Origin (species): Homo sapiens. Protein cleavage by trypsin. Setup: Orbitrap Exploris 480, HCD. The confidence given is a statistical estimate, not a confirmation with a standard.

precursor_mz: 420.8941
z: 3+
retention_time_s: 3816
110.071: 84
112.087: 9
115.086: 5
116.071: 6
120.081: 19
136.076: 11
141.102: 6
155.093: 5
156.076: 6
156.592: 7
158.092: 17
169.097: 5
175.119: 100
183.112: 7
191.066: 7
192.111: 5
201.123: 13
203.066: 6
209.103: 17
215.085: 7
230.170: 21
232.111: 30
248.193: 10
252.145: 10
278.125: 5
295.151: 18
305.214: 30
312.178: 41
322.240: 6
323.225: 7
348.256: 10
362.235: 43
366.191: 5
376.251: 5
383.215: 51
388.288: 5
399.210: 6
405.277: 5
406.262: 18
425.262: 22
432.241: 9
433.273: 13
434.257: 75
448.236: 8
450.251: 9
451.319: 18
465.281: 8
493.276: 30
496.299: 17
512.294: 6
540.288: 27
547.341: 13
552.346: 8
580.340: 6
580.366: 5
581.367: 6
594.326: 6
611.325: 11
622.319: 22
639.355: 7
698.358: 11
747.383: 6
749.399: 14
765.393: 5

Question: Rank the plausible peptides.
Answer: [TMTpro]-GMEVDIHR, 99%

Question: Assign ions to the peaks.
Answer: 110.07 -> imm. H, 112.09 -> imm. R-NH3, 156.59 -> y(2)²⁺, 158.09 -> y(1)-NH3, 175.12 -> y(1), 295.15 -> y(2)-NH3, 305.21 -> intact tag, 312.18 -> y(2), 362.24 -> b(1), 425.26 -> y(3), 465.28 -> a(2), 493.28 -> b(2), 540.29 -> y(4), 594.33 -> a(3), 622.32 -> b(3), 639.36 -> y(5)

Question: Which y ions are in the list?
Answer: y1, y2, y3, y4 and y5.

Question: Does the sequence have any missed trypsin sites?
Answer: No site was missed.

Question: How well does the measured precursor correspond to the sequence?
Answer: Calculation gives m/z 420.8945, hence an error of -1.0 ppm.